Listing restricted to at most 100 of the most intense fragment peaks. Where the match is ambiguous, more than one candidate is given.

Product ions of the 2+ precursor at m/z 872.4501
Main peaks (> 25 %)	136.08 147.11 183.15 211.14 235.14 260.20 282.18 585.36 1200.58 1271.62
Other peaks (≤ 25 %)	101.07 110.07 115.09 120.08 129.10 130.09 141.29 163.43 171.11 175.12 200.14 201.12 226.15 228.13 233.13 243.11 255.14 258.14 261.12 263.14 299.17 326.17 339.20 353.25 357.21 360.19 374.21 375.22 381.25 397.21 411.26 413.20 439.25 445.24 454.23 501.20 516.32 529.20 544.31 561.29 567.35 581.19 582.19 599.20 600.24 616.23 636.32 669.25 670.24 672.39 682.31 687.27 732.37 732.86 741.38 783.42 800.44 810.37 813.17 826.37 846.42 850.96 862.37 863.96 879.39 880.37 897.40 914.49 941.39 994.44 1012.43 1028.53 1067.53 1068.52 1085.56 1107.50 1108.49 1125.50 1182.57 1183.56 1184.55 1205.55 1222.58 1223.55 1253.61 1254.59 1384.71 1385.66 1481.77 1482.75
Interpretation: VYPIAN(+0.98)GNNQSPIDIK, 99%
Modified residues: deamidation on N6
Explained intensity: 77%
Bond coverage: 12 of 15
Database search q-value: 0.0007
Taxon: Sus scrofa
Precursor neutral mass: 1742.886 Da
Annotation: [(101.07, "imm. Q"), (129.10, "y1-18"), (130.09, "y1-17"), (136.08, "imm. Y"), (147.11, "y1"), (183.15, "internal-PI-28"), (211.14, "internal-PI"), (233.13, "internal-YP-28"), (235.14, "a2"), (243.11, "internal-NQ"), (260.20, "y2"), (261.12, "internal-YP"), (263.14, "b2"), (282.18, "internal-PIA"), (326.17, "internal-PID"), (357.21, "y3-18"), (360.19, "b3"), (374.21, "internal-YPI"), (375.22, "y3"), (397.21, "internal-PIAN(+0.98)"), (413.20, "internal-SPID"), (439.25, "internal-PIDI"), (445.24, "internal-YPIA"), (454.23, "internal-PIAN(+0.98)G"), (516.32, "a5"), (544.31, "b5"), (567.35, "y5-18"), (585.36, "y5"), (636.32, "y12^2"), (672.39, "y6"), (732.37, "y14-18^2"), (741.38, "y14^2"), (783.42, "y7-17"), (914.49, "y8"), (1028.53, "y9"), (1085.56, "y10"), (1182.57, "y11-18"), (1183.56, "y11-17"), (1200.58, "y11"), (1253.61, "y12-18"), (1254.59, "y12-17"), (1271.62, "y12"), (1384.71, "y13"), (1481.77, "y14")]

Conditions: The material is from Sus scrofa domesticus. Sample conditions: strain: primary endometrial cells; material: extracellular vesicles from cell culture medium; medium: DMEM without fetal bovine serum. The proteins were cleaved with trypsin. The instrument in this experiment was Q Exactive.